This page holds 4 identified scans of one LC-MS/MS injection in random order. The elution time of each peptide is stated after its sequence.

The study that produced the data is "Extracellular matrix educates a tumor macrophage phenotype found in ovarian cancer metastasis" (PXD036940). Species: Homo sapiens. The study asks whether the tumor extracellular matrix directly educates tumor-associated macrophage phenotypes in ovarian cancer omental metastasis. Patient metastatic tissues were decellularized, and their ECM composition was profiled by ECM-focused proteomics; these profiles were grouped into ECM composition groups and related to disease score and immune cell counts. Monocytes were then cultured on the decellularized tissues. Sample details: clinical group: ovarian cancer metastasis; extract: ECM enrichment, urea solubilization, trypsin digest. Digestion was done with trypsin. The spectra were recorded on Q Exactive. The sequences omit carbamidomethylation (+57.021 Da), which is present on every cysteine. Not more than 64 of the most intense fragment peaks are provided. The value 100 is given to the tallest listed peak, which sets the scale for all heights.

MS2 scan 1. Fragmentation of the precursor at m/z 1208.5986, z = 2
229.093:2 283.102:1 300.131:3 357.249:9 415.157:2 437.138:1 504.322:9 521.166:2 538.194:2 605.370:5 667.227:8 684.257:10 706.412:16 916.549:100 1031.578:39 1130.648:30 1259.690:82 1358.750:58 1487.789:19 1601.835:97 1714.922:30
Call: NNADGTEINEVEVDPITTFPLK
Confidence: high
Fragment matches:
| m/z | ion |
|---|---|
| 229.093 | b2 |
| 283.102 | b3-NH3 |
| 300.131 | b3 |
| 357.249 | y3 |
| 415.157 | b4 |
| 504.322 | y4 |
| 605.370 | y5 |
| 684.257 | b7-H2O |
| 706.412 | y6 |
| 916.549 | y8 |
| 1031.578 | y9 |
| 1130.648 | y10 |
| 1259.690 | y11 |
| 1358.750 | y12 |
| 1487.789 | y13 |
| 1601.835 | y14 |
| 1714.922 | y15 |
RT: 103.1 min

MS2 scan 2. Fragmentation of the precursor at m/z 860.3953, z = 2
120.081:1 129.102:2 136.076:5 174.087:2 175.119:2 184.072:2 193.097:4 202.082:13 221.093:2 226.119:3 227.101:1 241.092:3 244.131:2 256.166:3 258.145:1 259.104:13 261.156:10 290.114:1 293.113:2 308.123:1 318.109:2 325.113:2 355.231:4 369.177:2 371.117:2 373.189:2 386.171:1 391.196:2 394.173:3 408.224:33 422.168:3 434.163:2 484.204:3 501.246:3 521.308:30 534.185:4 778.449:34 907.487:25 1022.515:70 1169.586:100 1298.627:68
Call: NSGYEFDEGSIIFNK
Confidence: high
Fragment matches:
| m/z | ion |
|---|---|
| 120.081 | imm. F |
| 129.102 | y1-H2O |
| 136.076 | imm. Y |
| 174.087 | a2 |
| 184.072 | b2-H2O |
| 193.097 | int. GY-CO |
| 202.082 | b2 |
| 221.093 | int. GY |
| 241.092 | b3-H2O |
| 244.131 | y2-NH3 |
| 258.145 | int. GSI |
| 259.104 | b3 |
| 261.156 | y2 |
| 290.114 | int. SGY-H2O |
| 293.113 | int. YE |
| 308.123 | int. SGY |
| 391.196 | y3-NH3 |
| 394.173 | a4 |
| 408.224 | y3 |
| 422.168 | b4 |
| 521.308 | y4 |
| 534.185 | b5-NH3 |
| 778.449 | y7 |
| 907.487 | y8 |
| 1022.515 | y9 |
| 1169.586 | y10 |
| 1298.627 | y11 |
RT: 88.8 min

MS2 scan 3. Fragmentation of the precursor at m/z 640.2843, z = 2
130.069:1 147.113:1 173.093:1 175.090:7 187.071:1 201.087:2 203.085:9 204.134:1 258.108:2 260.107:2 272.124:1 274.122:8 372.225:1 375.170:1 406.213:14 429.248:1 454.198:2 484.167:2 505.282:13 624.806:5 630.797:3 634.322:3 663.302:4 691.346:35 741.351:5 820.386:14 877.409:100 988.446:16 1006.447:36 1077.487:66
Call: MAAEGEGEVCVK
Confidence: high
Fragment matches:
| m/z | ion |
|---|---|
| 147.113 | y1 |
| 173.093 | int. AE-CO |
| 175.090 | a2 |
| 187.071 | int. EG |
| 201.087 | int. AE |
| 203.085 | b2 |
| 258.108 | int. AEG |
| 260.107 | int. VC |
| 272.124 | int. AAE |
| 274.122 | b3 |
| 406.213 | y3 |
| 505.282 | y4 |
| 634.322 | y5 |
| 691.346 | y6 |
| 820.386 | y7 |
| 877.409 | y8 |
| 988.446 | y9-H2O |
| 1006.447 | y9 |
| 1077.487 | y10 |
RT: 40.1 min

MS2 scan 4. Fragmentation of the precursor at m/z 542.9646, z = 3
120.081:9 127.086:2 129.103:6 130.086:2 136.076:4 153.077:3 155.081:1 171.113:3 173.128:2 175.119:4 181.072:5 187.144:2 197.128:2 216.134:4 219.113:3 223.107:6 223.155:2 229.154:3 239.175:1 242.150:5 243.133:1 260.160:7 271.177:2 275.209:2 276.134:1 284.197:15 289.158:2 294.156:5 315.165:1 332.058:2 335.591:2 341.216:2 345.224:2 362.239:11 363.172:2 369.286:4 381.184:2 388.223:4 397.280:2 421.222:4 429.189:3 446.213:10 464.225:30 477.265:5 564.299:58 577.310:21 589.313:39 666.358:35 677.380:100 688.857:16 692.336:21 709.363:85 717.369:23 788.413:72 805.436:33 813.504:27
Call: [Carbamyl]-HISTLNIQLSDSKK
Confidence: fairly high
Fragment matches:
| m/z | ion |
|---|---|
| 129.103 | y1-H2O |
| 130.086 | y1-NH3 |
| 153.077 | a1 |
| 181.072 | b1 |
| 216.134 | int. SK |
| 242.150 | int. IQ |
| 275.209 | y2 |
| 289.158 | b5-H2O++ |
| 294.156 | b2 |
| 341.216 | int. LNI |
| 362.239 | y3 |
| 363.172 | b3-H2O |
| 381.184 | b3 |
| 464.225 | b4-H2O |
| 477.265 | y4 |
| 564.299 | y5 |
| 577.310 | b5-H2O |
| 677.380 | y6 |
| 692.336 | b6-NH3 |
| 709.363 | b6 |
| 788.413 | y7-NH3 |
| 805.436 | y7 |
RT: 62.5 min